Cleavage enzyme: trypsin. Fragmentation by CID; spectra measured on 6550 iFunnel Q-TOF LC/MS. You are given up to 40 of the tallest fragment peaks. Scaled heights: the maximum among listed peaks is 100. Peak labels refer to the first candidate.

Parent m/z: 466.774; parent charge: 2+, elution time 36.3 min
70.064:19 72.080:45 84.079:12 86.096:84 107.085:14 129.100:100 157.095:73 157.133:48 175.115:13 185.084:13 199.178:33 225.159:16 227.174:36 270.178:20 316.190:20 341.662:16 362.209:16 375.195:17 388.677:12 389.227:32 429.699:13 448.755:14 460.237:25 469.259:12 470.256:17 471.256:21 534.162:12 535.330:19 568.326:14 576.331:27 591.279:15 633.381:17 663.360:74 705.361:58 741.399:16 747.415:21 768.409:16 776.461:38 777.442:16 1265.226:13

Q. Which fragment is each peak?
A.
576.331: y(5)
663.360: y(6)
157.095: b(2)
270.178: b(3)
768.409: b(8)-H2O
129.100: a(2)
72.080: Imm-V
84.079: Imm-K-NH3
86.096: Imm-L/I

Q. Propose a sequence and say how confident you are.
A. GVLSTLSQK, confident, 98%

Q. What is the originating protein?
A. DUF2470 domain-containing protein (L484_014756, W9QLY3, Morus notabilis), residues 54 to 62.

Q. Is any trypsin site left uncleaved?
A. Zero.